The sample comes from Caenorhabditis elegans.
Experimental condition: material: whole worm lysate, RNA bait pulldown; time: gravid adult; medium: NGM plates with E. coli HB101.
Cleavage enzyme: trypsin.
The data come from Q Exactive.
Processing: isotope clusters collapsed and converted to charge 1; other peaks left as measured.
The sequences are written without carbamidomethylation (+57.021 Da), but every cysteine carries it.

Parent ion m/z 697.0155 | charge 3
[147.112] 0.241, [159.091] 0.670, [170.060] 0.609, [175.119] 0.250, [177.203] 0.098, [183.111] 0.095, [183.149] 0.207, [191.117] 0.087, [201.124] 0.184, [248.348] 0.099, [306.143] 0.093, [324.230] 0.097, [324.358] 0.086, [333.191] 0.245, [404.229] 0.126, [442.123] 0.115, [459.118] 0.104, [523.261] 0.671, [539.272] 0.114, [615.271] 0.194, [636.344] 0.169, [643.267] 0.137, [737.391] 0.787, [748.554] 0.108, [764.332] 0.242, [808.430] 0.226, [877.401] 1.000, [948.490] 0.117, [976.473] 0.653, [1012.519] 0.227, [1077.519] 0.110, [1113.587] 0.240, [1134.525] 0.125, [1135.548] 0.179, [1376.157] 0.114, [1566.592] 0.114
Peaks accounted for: y1 = 175.119 | y4 = 523.261 | y5 = 636.344 | y6 = 737.391 | y7 = 808.430 | y9 = 1012.519 | b7 = 877.401 | b8 = 976.473 | b9 = 1077.519 | b10 = 1134.525 | internal VT-H2O = 183.111 | internal VT = 201.124 | internal TGF = 306.143
Peptide: ERYGET[Formyl]LVTGFATIYGQR
ID confidence: 0.45
Could also be: [Formyl]-ERYGETLVTGFATIYGQR (confidence 0.35); none of these (confidence 0.20)
Measured neutral mass: 2088.025 Da